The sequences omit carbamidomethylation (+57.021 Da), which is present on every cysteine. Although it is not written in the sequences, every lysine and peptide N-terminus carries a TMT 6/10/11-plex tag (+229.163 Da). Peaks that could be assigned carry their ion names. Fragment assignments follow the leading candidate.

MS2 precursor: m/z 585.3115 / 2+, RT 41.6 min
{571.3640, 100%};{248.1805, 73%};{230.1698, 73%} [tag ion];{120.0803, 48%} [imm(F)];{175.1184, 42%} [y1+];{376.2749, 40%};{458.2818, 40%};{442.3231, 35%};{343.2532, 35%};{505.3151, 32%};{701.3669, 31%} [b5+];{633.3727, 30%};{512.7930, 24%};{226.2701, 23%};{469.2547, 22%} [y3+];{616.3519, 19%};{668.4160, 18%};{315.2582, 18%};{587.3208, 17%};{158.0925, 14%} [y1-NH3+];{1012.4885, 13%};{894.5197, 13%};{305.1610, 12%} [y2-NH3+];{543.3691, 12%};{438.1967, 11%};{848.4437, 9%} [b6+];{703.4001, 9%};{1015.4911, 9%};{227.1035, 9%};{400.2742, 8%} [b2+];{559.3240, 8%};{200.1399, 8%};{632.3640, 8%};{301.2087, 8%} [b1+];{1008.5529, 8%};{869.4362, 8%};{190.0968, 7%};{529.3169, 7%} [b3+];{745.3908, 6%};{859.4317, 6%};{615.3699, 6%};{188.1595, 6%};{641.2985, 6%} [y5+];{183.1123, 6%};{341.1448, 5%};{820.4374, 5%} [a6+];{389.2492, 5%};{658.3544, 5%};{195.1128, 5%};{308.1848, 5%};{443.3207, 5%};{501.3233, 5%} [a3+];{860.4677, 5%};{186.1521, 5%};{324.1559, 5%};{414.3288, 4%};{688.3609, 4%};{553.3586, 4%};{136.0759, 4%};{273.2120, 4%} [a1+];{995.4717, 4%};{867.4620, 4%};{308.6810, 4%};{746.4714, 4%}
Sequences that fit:
* AVEGDFFR | strong
Modifications: only the fixed ones
Molecular formula: C51[13C]4H81N12[15N]O15
Monoisotopic mass: 1168.6080 Da
Mass error: +0.4 ppm
Intensity explained: 29%
Backbone bonds with an ion: 6 of 7
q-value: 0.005
Protein: Ribitol 5-phosphate transferase FKRP (FKRP, Q9H9S5)
Taxon: Homo sapiens
Precursor neutral mass: 1168.608 Da

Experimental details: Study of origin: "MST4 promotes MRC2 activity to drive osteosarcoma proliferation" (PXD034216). The biological source of the sample is Homo sapiens. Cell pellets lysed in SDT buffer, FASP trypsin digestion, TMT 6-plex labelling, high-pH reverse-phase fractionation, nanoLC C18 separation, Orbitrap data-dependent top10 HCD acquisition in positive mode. Recorded for this sample: strain: SaOS-2; material: osteosarcoma cells; tmt mix: MST4 overexpression and empty vector control, three replicates each. Proteolytic enzyme: trypsin. Instrument: Orbitrap Fusion, HCD.